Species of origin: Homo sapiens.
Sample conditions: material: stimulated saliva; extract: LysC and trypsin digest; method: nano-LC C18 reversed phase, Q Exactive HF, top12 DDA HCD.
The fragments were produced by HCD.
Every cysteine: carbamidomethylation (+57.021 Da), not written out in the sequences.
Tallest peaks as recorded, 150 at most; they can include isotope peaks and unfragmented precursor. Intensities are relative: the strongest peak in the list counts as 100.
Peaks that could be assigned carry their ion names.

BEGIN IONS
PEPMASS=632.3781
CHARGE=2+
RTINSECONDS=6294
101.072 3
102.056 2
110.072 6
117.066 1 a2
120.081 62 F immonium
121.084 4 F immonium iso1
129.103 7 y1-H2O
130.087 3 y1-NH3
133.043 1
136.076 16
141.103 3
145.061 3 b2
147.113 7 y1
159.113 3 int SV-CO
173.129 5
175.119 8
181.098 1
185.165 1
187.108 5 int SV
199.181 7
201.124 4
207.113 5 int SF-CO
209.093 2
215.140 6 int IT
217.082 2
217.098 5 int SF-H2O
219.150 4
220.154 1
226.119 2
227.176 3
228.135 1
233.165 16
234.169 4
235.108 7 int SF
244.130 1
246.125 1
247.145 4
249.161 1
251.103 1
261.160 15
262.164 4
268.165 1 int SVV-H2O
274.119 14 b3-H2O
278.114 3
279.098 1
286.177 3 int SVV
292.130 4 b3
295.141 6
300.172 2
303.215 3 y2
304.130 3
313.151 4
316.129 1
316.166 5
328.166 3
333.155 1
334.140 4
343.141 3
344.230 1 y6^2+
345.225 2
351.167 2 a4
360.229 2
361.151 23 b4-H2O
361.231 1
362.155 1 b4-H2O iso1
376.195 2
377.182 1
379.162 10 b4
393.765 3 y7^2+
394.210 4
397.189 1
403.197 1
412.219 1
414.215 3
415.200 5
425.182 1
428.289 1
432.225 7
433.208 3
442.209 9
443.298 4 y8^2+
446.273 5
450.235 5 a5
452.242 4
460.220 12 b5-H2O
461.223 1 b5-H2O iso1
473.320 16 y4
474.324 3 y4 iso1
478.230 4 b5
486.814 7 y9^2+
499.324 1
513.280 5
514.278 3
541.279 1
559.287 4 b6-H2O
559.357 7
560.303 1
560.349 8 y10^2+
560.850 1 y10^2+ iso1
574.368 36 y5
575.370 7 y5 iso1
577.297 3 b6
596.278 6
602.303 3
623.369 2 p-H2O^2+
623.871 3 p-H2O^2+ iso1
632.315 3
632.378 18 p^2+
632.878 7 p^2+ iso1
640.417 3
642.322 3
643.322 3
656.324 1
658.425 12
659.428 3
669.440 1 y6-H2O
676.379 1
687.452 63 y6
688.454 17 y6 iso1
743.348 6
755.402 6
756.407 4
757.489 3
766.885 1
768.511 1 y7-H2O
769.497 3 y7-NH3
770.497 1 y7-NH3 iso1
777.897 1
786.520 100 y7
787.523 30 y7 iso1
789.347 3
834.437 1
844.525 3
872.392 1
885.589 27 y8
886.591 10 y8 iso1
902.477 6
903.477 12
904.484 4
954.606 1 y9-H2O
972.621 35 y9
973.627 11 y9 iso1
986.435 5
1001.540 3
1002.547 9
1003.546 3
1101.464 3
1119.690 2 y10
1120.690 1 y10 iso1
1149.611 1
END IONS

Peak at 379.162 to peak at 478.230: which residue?
Observed difference: 99.068. Matching residue: valine (V). Residue mass: 99.068.

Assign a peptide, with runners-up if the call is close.
GSFSVVITGLRK
Conf.: 99%
Runners-up: none found

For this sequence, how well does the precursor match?
The computed m/z is 632.3746; the error is therefore +5.5 ppm.

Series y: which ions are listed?
y1, y2, y4, y5, y6, y7, y8, y9 and y10.

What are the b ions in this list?
b2, b3, b4, b5 and b6.

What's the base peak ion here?
m/z 786.520 is assigned as y7, that is, the last 7 residues (VITGLRK), charge 1+.